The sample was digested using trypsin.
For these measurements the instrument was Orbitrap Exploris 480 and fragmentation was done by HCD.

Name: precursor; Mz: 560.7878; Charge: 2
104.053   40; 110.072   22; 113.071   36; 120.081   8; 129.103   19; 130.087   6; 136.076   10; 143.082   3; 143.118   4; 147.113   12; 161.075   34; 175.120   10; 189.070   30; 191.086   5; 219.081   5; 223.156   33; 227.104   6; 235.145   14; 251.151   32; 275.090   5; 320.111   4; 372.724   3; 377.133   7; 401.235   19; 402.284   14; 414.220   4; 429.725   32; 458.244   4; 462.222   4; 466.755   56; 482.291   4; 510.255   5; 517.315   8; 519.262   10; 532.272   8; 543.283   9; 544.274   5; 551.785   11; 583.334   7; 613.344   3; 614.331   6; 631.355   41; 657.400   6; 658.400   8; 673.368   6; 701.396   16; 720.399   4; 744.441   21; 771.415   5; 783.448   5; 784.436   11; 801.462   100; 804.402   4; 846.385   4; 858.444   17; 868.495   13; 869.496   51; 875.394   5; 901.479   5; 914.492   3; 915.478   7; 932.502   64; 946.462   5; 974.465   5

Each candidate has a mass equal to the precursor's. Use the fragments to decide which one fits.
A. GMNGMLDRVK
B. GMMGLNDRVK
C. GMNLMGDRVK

Candidate B: GMMGLNDRVK. Counting the matched b and y ions gives 9 for A, 16 for B and 9 for C.

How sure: 0.99
Fragment ions:
  104.053 M immonium
  129.103 y1-H2O
  130.087 y1-NH3
  147.113 y1
  161.075 a2
  189.070 b2
  320.111 b3
  372.724 y6++
  377.133 b4
  401.235 y7++
  402.284 y3
  458.244 y8-NH3++
  466.755 y8++
  517.315 y4
  532.272 y9++
  551.785 p-H2O++
  613.344 y5-H2O
  614.331 y5-NH3
  631.355 y5
  744.441 y6
  783.448 y7-H2O
  784.436 y7-NH3
  801.462 y7
  875.394 b8
  914.492 y8-H2O
  915.478 y8-NH3
  932.502 y8
  946.462 a9
  974.465 b9